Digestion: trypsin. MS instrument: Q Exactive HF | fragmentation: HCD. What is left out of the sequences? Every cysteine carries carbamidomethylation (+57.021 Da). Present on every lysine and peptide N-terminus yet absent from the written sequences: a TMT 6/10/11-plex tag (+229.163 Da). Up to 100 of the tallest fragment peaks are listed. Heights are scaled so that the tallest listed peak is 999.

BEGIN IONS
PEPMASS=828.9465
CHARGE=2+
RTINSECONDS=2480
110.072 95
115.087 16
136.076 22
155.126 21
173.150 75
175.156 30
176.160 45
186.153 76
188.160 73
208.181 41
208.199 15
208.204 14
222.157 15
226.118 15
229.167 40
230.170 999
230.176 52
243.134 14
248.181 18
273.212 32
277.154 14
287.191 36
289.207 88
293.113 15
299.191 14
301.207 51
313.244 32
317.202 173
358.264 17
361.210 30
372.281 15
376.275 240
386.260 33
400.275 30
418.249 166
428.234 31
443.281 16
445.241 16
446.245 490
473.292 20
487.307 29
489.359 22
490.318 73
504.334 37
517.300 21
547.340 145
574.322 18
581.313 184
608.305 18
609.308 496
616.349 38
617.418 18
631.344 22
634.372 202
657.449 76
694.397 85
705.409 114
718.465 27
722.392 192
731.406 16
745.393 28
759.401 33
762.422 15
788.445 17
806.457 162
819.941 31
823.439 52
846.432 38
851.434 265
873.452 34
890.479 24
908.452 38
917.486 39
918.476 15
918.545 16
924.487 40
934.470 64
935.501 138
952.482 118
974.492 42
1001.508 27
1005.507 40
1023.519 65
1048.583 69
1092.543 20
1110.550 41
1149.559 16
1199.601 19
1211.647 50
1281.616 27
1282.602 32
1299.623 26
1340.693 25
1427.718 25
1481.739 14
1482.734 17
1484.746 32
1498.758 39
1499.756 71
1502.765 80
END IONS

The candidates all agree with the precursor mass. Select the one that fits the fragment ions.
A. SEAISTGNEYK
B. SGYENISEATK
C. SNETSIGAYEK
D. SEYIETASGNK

Selected: D, SEYIETASGNK.

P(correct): 99%
Fragment assignments: y(1) = 376.275; y(2) = 490.318; y(3) = 547.340; y(4) = 634.372; y(5) = 705.409; y(6) = 806.457; y(7) = 935.501; y(8) = 1048.583; y(9) = 1211.647; y(10) = 1340.693; b(1) = 317.202; b(2) = 446.245; b(3) = 609.308; b(4) = 722.392; b(5) = 851.434; b(6) = 952.482; b(7) = 1023.519; b(8) = 1110.550; b(10) = 1281.616; y(1)-18 = 358.264; y(2)-17 = 473.292; y(6)-18 = 788.445; y(7)-18 = 917.486; y(7)-17 = 918.476; b(2)-18 = 428.234; b(6)-18 = 934.470; b(7)-18 = 1005.507; b(8)-18 = 1092.543; b(9)-18 = 1149.559; a(1) = 289.207; a(2) = 418.249; a(3) = 581.313; a(4) = 694.397; a(5) = 823.439; a(6) = 924.487; prec-18^2 = 819.941; int(IE) = 243.134; int(YI) = 277.154; int(EY) = 293.113; imm(Y) = 136.076; intact tag = 230.170
Probable co-eluting peptide: AVSEEQQPALK [z=2] - b(2) = 400.275; b(3) = 487.307; y(2) = 489.359; b(4) = 616.349; y(4) = 657.449; b(5) = 745.393; b(6) = 873.452; b(7) = 1001.508